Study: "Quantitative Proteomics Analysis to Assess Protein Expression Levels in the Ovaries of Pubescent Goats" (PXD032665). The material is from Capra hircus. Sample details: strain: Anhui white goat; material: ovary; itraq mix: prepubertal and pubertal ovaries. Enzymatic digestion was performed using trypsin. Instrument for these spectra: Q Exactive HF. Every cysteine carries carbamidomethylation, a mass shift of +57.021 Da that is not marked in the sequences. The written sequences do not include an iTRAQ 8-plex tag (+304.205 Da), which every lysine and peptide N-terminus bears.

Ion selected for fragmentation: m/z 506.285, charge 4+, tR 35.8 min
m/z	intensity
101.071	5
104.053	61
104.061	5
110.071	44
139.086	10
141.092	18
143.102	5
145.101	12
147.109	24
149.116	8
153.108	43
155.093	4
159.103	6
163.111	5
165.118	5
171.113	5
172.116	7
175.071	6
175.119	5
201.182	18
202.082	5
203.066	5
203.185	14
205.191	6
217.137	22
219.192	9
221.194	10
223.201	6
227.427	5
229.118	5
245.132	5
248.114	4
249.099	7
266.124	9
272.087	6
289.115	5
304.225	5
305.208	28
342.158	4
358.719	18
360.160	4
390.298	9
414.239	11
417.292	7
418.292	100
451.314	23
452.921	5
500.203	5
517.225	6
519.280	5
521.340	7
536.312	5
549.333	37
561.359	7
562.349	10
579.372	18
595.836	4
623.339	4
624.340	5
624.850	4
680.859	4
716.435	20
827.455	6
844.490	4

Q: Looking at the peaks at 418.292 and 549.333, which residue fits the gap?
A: Observed difference: 131.041. Matching residue: methionine (M). Residue mass: 131.040.

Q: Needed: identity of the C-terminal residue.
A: K = lysine.

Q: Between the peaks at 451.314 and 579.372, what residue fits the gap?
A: For a gap of 128.058, the match is glutamine (Q), with residue mass 128.059.

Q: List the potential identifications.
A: IMLDSSNLQHQK
Est. probability: 99%
Lower-ranked matches: nothing close

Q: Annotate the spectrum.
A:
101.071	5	immonium Q
104.053	61	immonium M
104.061	5	unassigned
110.071	44	immonium H
139.086	10	unassigned
141.092	18	unassigned
143.102	5	unassigned
145.101	12	unassigned
147.109	24	unassigned
149.116	8	unassigned
153.108	43	unassigned
155.093	4	unassigned
159.103	6	unassigned
163.111	5	unassigned
165.118	5	unassigned
171.113	5	unassigned
172.116	7	unassigned
175.071	6	int SS
175.119	5	unassigned
201.182	18	unassigned
202.082	5	int SN
203.066	5	int DS
203.185	14	unassigned
205.191	6	unassigned
217.137	22	int ML-CO
219.192	9	unassigned
221.194	10	unassigned
223.201	6	unassigned
227.427	5	unassigned
229.118	5	int LD
245.132	5	int ML
248.114	4	unassigned
249.099	7	unassigned
266.124	9	int QH
272.087	6	unassigned
289.115	5	unassigned
304.225	5	unassigned
305.208	28	tag ion
342.158	4	unassigned
358.719	18	y3++
360.160	4	unassigned
390.298	9	a1
414.239	11	y4-NH3++
417.292	7	unassigned
418.292	100	b1
451.314	23	y1
452.921	5	unassigned
500.203	5	unassigned
517.225	6	unassigned
519.280	5	unassigned
521.340	7	a2
536.312	5	y6++
549.333	37	b2
561.359	7	y2-H2O
562.349	10	y2-NH3
579.372	18	y2
595.836	4	unassigned
623.339	4	y8++
624.340	5	unassigned
624.850	4	unassigned
680.859	4	y9++
716.435	20	y3
827.455	6	y4-NH3
844.490	4	y4